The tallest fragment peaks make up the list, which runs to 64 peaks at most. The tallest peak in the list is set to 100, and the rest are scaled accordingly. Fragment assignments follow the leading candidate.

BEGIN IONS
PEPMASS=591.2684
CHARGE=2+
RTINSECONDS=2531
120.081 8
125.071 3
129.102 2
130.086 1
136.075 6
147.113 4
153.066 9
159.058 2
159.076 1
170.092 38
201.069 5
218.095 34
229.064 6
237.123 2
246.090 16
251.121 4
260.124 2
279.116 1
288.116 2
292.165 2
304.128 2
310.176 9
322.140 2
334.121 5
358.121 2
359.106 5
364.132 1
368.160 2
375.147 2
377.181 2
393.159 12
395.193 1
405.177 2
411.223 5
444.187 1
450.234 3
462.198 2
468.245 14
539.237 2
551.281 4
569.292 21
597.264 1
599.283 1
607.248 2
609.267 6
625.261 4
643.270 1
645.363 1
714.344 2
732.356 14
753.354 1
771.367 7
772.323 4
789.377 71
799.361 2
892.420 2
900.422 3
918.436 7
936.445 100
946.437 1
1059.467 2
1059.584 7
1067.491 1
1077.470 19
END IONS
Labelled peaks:
m/z 147.113: y1 +K
m/z 310.176: y2 +Y
m/z 411.223: y3 +T
m/z 468.245: y4 +G
m/z 569.292: y5 +T
m/z 732.356: y6 +Y
m/z 789.377: y7 +G
m/z 395.193: y7²⁺
m/z 936.445: y8 +F
m/z 1067.491: y9 +M
m/z 246.090: b2 +NM
m/z 393.159: b3 +F
m/z 129.102: y1-H2O
m/z 130.086: y1-NH3
m/z 292.165: y2-H2O
m/z 450.234: y4-H2O
m/z 551.281: y5-H2O
m/z 714.344: y6-H2O
m/z 771.367: y7-H2O
m/z 918.436: y8-H2O
m/z 229.064: b2-NH3
m/z 375.147: b3-H2O
m/z 218.095: a2
m/z 159.076: int(TG)
m/z 251.121: int(MF-CO)
m/z 260.124: int(TGT)
m/z 279.116: int(MF)
m/z 304.128: int(GYT-H2O)
m/z 322.140: int(GYT)
m/z 368.160: int(FGY)
m/z 120.081: F immonium
m/z 136.075: Y immonium
Proposed sequence: NMFGYTGTYK
Estimated confidence: 99%
Other candidates: none in contention
Chemical formula: C54H76N12O16S | Calculated monoisotopic mass: 1180.5223 Da | Precursor error: -0.0 ppm | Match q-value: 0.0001 | Precursor neutral mass: 1180.522 Da

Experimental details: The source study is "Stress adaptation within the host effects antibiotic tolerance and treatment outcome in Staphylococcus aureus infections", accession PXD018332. Species sampled: Staphylococcus aureus. The sample: extract: insoluble protein fraction, trypsin digest. The protein sample was treated with trypsin for digestion. Analysis was carried out on Q Exactive.